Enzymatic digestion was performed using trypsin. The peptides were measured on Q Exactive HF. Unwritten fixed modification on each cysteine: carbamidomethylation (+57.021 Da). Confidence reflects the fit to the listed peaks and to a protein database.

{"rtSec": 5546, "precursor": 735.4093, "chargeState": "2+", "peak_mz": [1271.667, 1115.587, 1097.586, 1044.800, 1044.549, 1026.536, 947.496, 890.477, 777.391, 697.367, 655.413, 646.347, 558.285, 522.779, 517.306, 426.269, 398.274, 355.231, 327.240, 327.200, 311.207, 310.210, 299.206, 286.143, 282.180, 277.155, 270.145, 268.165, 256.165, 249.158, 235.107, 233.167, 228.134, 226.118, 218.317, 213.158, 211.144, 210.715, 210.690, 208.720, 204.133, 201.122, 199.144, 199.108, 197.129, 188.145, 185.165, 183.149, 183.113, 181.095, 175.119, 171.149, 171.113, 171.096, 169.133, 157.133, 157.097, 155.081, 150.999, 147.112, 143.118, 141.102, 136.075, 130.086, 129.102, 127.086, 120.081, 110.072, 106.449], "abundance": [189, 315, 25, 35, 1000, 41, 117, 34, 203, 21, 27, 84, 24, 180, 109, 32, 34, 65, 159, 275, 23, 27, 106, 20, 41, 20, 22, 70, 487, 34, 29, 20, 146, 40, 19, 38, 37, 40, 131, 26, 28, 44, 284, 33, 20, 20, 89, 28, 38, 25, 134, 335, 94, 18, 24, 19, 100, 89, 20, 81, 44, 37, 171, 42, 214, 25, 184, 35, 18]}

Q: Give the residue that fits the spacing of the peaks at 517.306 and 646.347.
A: The separation is 129.041, consistent with glutamate (E) at residue mass 129.043.

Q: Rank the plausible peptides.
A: VVGVAPGIMEATGLR
Reliability: 99%

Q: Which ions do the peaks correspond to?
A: {"internal PG-CO": 127.09, "internal VG-CO": 129.10, "internal VA-CO": 143.12, "internal PG": 155.08, "internal VG": 157.10, "internal VA": 171.11, "a2": 171.15, "y1": 175.12, "b2": 199.14, "internal APG": 226.12, "internal GVA": 228.13, "b3": 256.17, "internal VAP": 268.17, "internal VGVA": 327.20, "a4": 327.24, "b4": 355.23, "a5": 398.27, "b5": 426.27, "y5": 517.31, "y10^2": 522.78, "y6": 646.35, "y7": 777.39, "y8": 890.48, "y9": 947.50, "y10-H2O": 1026.54, "y10": 1044.55, "y11-H2O": 1097.59, "y11": 1115.59, "y13": 1271.67}